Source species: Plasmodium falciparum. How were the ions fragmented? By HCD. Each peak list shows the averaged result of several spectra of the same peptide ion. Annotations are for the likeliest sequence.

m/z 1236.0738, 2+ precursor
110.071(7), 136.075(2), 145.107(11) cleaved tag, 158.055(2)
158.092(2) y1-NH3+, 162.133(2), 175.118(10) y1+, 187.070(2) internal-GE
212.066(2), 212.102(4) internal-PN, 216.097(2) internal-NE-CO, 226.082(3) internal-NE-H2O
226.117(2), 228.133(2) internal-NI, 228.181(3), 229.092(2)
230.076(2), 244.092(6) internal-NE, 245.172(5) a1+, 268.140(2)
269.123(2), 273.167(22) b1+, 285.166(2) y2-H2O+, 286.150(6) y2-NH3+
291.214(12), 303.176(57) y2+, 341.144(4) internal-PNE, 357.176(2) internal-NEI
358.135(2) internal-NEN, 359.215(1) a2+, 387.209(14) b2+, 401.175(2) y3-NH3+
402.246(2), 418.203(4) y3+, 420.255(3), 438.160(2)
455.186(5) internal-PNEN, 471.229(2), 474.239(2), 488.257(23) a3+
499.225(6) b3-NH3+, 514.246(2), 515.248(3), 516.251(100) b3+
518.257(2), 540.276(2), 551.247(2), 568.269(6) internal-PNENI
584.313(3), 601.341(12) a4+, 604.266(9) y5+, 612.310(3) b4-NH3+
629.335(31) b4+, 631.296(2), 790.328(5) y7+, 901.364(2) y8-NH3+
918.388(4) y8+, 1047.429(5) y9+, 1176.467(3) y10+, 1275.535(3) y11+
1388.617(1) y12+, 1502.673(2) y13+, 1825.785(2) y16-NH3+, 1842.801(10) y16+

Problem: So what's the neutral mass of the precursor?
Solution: The neutral mass is 2470.133 Da, from (m/z − 1.00728) × 2.

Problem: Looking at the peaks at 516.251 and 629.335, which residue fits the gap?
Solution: The spacing of 113.084 matches leucine or isoleucine (L/I), whose residue mass is 113.084.

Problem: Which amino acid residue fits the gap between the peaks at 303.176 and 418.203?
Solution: It works out to 115.027, which fits aspartate (D) (residue mass 115.027).

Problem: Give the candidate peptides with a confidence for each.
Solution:
* (itraq4)-QNEIPNENIVEEQGEGEDQR (0.99)

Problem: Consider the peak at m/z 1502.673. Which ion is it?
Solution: You are looking at y13+ at m/z 1502.673, which corresponds to the last 13 residues (NIVEEQGEGEDQR), charge 1+.

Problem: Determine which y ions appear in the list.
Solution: y1, y2, y3, y5, y7, y8, y9, y10, y11, y12, y13 and y16.

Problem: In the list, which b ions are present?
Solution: b1, b2, b3 and b4.